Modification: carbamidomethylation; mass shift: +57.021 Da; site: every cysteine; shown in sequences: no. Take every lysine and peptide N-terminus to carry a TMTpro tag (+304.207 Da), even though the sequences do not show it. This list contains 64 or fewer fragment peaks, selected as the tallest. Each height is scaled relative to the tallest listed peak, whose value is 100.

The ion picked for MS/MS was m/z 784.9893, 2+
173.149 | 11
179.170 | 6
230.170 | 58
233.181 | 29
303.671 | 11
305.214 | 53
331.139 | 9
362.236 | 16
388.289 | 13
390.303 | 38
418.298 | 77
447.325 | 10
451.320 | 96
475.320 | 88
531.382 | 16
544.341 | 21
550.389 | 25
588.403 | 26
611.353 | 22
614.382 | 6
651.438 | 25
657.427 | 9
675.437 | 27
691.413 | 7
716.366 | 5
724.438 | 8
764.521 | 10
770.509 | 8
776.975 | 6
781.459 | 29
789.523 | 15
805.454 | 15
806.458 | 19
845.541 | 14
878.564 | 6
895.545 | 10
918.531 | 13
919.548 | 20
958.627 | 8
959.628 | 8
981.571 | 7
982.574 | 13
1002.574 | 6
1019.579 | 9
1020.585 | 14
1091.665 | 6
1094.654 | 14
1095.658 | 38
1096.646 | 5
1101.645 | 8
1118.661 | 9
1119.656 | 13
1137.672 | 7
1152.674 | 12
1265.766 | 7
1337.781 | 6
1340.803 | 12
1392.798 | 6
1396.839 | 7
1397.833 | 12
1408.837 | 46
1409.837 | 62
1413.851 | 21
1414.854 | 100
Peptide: GLLSIGLCK
Chance of being right: 99%
PTMs: only the fixed ones
Calculated mass: 1567.9617 Da
Explained intensity: 34%
Bond coverage: 8 of 8
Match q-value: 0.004
Taxon: Homo sapiens
Residues the ladder does not order: none
Annotation:
451.320: y(1)
475.320: b(2)
305.214: tag ion
781.459: y(4)
675.437: b(4)
588.403: b(3)
611.353: y(2)
362.236: b(1)
1094.654: y(7)
845.541: b(6)
447.325: a(2)
657.427: b(4)-H2O
1118.661: b(8)
959.628: b(7) 13C
724.438: y(3)
770.509: b(5)-H2O
958.627: b(7)
981.571: y(6)

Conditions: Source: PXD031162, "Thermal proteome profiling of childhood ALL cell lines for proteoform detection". The sample material stems from Homo sapiens. Protease for the digest: trypsin. Which instrument and fragmentation? Q Exactive HF and HCD.